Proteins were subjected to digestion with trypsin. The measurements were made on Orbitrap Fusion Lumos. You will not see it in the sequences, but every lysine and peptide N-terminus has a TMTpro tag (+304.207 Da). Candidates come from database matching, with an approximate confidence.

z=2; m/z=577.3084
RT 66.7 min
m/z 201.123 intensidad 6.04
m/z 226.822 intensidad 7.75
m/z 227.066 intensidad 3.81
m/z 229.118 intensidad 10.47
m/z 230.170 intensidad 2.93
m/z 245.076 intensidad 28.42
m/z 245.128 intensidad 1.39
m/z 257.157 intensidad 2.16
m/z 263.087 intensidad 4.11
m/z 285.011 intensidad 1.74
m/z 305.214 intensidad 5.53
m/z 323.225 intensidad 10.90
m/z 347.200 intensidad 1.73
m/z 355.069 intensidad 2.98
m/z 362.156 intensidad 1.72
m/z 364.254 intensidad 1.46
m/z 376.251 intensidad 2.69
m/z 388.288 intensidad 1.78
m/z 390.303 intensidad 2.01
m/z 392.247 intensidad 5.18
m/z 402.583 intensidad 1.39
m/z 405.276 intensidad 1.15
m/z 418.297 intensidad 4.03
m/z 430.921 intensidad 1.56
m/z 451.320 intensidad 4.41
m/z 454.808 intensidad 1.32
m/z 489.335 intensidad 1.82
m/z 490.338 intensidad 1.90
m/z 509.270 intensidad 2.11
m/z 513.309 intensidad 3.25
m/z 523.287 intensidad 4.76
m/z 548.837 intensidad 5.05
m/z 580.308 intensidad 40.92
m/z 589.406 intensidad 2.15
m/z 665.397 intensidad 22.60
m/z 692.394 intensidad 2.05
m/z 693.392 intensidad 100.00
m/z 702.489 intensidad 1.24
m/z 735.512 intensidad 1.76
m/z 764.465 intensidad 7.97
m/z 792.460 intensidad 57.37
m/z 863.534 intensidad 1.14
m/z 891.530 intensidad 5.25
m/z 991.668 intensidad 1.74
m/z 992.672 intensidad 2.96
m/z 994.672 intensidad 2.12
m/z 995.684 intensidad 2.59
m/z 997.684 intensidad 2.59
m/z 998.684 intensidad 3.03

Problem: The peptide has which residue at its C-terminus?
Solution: That is aspartate (D).

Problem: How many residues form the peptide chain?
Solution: 8 residues long.

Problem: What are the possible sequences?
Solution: SMGLVVED
Estimated confidence: 0.99

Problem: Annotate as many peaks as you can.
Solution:
201.123: internal-VE-CO
229.118: internal-VE
245.076: y2-H2O
263.087: y2
305.214: cleaved tag
362.156: y3
364.254: a1
392.247: b1
523.287: b2
580.308: b3
665.397: a4
693.392: b4
764.465: a5
792.460: b5
863.534: a6
891.530: b6

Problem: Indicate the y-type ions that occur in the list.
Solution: y2 and y3.

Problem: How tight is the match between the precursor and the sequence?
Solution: Taking 577.3083 as the calculated m/z, the error equals +0.1 ppm.

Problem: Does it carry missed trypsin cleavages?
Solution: There are none.